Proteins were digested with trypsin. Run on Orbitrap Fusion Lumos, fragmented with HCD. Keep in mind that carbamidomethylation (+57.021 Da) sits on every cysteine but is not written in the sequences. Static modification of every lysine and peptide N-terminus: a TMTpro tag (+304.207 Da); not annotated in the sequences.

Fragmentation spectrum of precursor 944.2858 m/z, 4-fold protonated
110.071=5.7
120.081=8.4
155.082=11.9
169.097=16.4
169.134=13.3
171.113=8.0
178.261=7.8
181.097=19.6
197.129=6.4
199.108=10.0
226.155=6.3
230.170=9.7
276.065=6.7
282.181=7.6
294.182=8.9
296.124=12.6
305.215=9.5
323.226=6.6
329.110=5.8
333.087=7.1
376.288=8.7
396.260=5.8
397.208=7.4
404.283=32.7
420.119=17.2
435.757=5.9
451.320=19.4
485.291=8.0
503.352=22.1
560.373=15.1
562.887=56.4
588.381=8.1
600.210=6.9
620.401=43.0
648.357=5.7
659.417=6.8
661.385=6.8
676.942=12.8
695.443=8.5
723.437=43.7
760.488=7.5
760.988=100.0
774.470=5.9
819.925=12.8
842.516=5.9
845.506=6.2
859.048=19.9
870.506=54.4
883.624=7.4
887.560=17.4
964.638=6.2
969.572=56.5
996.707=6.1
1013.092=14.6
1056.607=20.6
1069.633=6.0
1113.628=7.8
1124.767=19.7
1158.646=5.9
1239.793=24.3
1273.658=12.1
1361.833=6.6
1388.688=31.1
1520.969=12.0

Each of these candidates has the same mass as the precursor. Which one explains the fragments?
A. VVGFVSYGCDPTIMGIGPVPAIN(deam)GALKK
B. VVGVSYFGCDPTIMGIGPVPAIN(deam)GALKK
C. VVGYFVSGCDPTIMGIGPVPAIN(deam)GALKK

C.

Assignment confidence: almost certain, 99%
Peaks accounted for: 451.32 y1 +K, 883.62 y2 +K, 996.71 y3 +L, 1124.77 y5 +GA, 562.89 y5²⁺, 1239.79 y6 +N(deam), 620.40 y6²⁺, 676.94 y7²⁺ +I, 1520.97 y9 +PA, 760.99 y9²⁺, 859.05 y11²⁺ +PV, 887.56 y12²⁺ +G, 404.28 b1 +V, 503.35 b2 +V, 560.37 b3 +G, 723.44 b4 +Y, 870.51 b5 +F, 969.57 b6 +V, 1056.61 b7 +S, 1113.63 b8 +G, 1273.66 b9 +C, 1388.69 b10 +D, 376.29 a1, 695.44 a4, 842.52 a5, 155.08 int(GP), 169.10 int(PA), 169.13 int(PV-CO), 171.11 int(GI), 181.10 int(PT-H2O), 197.13 int(PV), 199.11 int(PT), 276.07 int(CD), 282.18 int(PAI), 294.18 int(PVP), 333.09 int(GCD), 397.21 int(PAIN(deam)), 420.12 int(SGCD), 120.08 F immonium, 305.22 whole tag